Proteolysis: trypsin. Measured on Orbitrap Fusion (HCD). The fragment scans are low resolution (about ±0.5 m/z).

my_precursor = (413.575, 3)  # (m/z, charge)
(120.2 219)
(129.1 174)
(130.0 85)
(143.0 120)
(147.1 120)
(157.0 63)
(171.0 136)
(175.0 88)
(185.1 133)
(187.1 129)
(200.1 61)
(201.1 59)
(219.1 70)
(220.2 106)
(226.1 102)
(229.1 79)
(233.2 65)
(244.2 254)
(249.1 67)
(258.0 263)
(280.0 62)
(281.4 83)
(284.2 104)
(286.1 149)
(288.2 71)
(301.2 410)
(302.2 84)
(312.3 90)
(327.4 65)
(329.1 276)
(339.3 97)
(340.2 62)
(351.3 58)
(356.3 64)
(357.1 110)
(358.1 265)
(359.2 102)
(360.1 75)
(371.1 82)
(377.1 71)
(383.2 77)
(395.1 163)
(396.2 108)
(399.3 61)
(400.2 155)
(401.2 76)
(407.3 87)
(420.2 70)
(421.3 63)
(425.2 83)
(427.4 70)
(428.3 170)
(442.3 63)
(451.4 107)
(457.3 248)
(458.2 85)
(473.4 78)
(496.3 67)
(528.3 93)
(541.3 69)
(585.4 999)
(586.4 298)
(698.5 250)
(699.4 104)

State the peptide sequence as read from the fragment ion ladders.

From precursor m/z 413.575 and charge 3+, the neutral mass comes to 1237.703 Da.

We read the y series from the C-terminus, starting from water plus a proton (19.018):
y1 147.1: +128.1 = K/Q
y2 244.2: +97.1 = P
y3 301.2: +57.0 = G
y4 358.1: +56.9 = G
y5 457.3: +99.2 = V
y6 528.3: +71.0 = A
y7 585.4: +57.1 = G
y8 698.5: +113.1 = L/I
Final y -> MH+: 540.2 = a gap, not read here

b series, read from the N-terminus, starting from a proton (1.007):
b2 143.0: +142.0 = perhaps A + A
b3 258.0: +115.0 = D
b4 329.1: +71.1 = A
b5 428.3: +99.2 = V
b6 541.3: +113.0 = L/I

Sequence with mass gaps: <gap 142.0>DAVLLGAVGGP(K/Q). Any L could be I.

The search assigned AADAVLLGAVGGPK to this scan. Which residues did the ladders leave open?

142.0 Da is AA, whose residues add up to 142.074.
The whole peptide comes to 1237.703 Da, against 1237.703 measured.

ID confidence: 99%
Identified fragments: y7 at 585.4, y3 at 301.2, y7 13C at 586.4, b4 at 329.1, y4 at 358.1, b3 at 258.0, y2 at 244.2, y8 at 698.5, y5 at 457.3, y1-18 at 129.1, b5 at 428.3, a5 at 400.2, b2 at 143.0, y1 at 147.1, y8 13C at 699.4, y2-18 at 226.1, y6 at 528.3, y5 13C at 458.2, y5^2 at 229.1, b6 at 541.3, b8^2 at 356.3